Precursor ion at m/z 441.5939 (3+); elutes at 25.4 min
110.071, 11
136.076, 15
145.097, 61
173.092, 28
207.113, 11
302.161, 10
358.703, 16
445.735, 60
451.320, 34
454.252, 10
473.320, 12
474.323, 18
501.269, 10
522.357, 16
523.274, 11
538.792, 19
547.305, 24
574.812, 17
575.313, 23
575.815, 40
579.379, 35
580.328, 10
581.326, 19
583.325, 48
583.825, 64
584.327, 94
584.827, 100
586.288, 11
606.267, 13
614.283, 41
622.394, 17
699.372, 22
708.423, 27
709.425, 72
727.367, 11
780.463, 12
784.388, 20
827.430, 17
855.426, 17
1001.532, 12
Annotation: {"451.320": "y1", "454.252": "b4-NH3", "522.357": "y2", "575.313": "y8-NH3^2", "579.379": "y3", "583.825": "y8^2", "614.283": "b5-NH3", "727.367": "b6-NH3", "784.388": "b7-NH3", "855.426": "b8-NH3"}
Possible peptides:
* RRTGC(+57.02)IGAK(+304.21): 0.99
Modified residues: carbamidomethylation on C5 and a TMTpro tag on K9; Mass error: +1.9 ppm; Bonds covered: 4 of 8; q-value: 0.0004; Source protein: Large ribosomal subunit protein uL5 (Rpl11, Q9CXW4); Position in protein: 146-154

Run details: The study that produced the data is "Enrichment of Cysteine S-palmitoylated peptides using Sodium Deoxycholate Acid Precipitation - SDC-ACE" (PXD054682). Species listed for the study: Acyrthosiphon pisum and Mus musculus. Digestion protease: trypsin. Spectra were acquired by HCD fragmentation.